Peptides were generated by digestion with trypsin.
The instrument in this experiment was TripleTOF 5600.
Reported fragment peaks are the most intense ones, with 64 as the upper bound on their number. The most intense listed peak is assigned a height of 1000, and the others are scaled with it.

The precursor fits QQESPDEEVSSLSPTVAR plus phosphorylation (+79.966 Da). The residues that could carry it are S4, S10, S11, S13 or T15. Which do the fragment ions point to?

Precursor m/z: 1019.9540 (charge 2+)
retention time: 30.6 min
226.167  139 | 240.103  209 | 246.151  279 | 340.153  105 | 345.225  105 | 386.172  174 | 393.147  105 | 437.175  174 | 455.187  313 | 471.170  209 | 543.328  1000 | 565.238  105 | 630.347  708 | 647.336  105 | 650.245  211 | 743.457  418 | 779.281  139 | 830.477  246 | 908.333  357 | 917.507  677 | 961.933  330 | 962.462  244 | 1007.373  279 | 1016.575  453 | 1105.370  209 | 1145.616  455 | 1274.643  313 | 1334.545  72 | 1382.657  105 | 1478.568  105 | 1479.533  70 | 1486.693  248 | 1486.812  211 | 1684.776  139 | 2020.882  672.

The peptide is QQES(+79.97)PDEEVSSLSPTVAR; the site is S4. Putting the modification on S4 matches y9 at 917.507, y10 at 1016.575 and y11 at 1145.616; putting it on S10 does not. With the modification on S4 there is a fit to y9 at 917.507, y10 at 1016.575 and y11 at 1145.616; with it on S11 there is not. y6 at 630.347, y9 at 917.507 and y11 at 1145.616: consistent with S4, not with S13.

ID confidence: high, 99%
Annotated peaks: {"y3": 345.225, "b3": 386.172, "b4-H3PO4": 455.187, "PDEE internal": 471.170, "y5": 543.328, "y6": 630.347, "y8": 830.477, "y9": 917.507, "y10": 1016.575, "b9-NH3": 1105.370, "y11": 1145.616, "y12": 1274.643, "b13-H2O": 1478.568, "b13-NH3": 1479.533, "y16-H3PO4": 1684.776}